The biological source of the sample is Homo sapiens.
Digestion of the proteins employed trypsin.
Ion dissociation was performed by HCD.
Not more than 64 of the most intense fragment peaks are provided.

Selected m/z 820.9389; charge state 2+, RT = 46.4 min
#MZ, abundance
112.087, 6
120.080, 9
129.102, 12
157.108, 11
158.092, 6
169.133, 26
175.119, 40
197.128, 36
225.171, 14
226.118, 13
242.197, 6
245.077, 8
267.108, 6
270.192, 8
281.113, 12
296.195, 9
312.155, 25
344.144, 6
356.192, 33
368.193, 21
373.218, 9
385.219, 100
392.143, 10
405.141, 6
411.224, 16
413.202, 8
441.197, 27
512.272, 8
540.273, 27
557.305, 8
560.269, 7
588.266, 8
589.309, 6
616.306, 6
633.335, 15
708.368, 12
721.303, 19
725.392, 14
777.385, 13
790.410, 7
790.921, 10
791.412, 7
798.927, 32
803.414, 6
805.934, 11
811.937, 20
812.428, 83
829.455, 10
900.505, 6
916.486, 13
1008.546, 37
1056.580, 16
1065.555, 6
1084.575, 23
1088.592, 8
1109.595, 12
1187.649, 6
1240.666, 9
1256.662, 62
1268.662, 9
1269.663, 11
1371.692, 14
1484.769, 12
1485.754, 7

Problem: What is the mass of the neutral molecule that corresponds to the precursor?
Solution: Taking the proton mass 1.00728 off the m/z and then multiplying by 2 gives 1639.863 Da.

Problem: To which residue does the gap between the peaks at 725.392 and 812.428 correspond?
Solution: Taking the difference yields 87.036, in agreement with serine (S), residue mass 87.032.

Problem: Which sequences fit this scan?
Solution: RIDFTPVSPAPSPTR
Posterior probability: 99%

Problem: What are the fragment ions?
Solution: 112.09 is Imm-R-NH3, 120.08 is Imm-F, 157.11 is y1-H2O, 158.09 is y1-NH3, 169.13 is int. PV-CO, 175.12 is y1, 197.13 is int. PV, 242.20 is a2, 270.19 is b2, 356.19 is y3-NH3, 368.19 is b3-NH3, 373.22 is y3, 385.22 is b3, 540.27 is y5-NH3, 557.31 is y5, 616.31 is b5-NH3, 633.34 is b5, 708.37 is y7-NH3, 725.39 is y7, 811.94 is parent-H2O++, 812.43 is y8, 829.46 is b7, 916.49 is b8, 1008.55 is y10, 1056.58 is a10, 1084.58 is b10, 1109.60 is y11, 1240.67 is a12, 1256.66 is y12, 1268.66 is b12, 1269.66 is b12 M+1, 1371.69 is y13, 1484.77 is y14

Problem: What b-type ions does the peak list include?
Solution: b2, b3, b5, b7, b8, b10 and b12.